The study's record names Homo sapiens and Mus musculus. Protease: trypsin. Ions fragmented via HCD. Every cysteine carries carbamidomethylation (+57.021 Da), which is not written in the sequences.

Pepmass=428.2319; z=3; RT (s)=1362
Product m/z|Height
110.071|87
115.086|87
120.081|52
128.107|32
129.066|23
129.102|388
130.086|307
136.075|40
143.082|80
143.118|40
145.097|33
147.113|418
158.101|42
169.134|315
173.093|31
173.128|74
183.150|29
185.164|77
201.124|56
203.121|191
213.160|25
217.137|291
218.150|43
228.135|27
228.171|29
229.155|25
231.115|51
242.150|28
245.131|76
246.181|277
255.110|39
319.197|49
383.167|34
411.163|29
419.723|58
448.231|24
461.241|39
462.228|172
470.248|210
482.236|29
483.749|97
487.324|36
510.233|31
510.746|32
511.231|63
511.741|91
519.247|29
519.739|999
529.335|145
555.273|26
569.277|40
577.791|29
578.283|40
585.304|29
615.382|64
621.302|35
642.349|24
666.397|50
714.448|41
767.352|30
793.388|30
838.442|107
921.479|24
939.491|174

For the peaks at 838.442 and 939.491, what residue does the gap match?
They sit 101.049 apart, and that matches threonine (T) (residue mass 101.048).

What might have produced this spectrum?
IMVTGDHPITAK
Reliability: near certain, 99%

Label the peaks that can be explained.
147.113 y1, 129.102 y1-H2O, 130.086 y1-NH3, 217.137 a2, 470.248 y9++, 939.491 y9, 529.335 y5, 838.442 y8, 110.071 immonium H, 245.131 b2, 419.723 y8++, 201.124 y2-NH3, 666.397 y6, 319.197 y3, 218.150 y2, 461.241 y9-H2O++, 585.304 y11++, 411.163 internal TGDH, 921.479 y9-H2O